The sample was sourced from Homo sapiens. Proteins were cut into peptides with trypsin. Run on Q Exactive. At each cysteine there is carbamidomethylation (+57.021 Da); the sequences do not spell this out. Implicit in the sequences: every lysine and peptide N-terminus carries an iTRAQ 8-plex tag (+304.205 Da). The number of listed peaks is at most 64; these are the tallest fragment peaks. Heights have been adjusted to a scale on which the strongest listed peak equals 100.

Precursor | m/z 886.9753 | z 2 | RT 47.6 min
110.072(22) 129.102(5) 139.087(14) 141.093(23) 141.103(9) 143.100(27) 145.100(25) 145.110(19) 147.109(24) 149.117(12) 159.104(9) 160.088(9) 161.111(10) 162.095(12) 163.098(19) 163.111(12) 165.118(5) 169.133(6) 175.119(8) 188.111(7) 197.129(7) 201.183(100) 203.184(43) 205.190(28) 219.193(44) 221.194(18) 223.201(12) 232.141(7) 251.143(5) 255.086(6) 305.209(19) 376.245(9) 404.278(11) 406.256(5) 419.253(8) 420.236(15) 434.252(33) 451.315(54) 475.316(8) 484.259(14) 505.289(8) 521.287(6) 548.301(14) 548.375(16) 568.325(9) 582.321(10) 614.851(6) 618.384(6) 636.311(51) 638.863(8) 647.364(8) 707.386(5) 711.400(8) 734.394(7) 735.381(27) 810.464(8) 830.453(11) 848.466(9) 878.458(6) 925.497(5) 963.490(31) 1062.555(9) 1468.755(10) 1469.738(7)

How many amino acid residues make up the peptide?
Length: 10 residues.

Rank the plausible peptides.
ESDVIDVMEK [99%]

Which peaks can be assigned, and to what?
305.209 [cleaved tag], 406.256 [a1], 434.252 [b1], 451.315 [y1], 521.287 [b2], 636.311 [b3], 707.386 [a4], 711.400 [y3], 735.381 [b4], 810.464 [y4], 830.453 [b5-H2O], 848.466 [b5], 878.458 [parent-NH3^2], 925.497 [y5], 963.490 [b6], 1062.555 [b7]

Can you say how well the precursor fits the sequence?
Against the calculated m/z of 886.9816, the error is -7.1 ppm.

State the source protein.
Sorbin and SH3 domain-containing protein 2 (SORBS2, O94875), residues 1064 to 1073.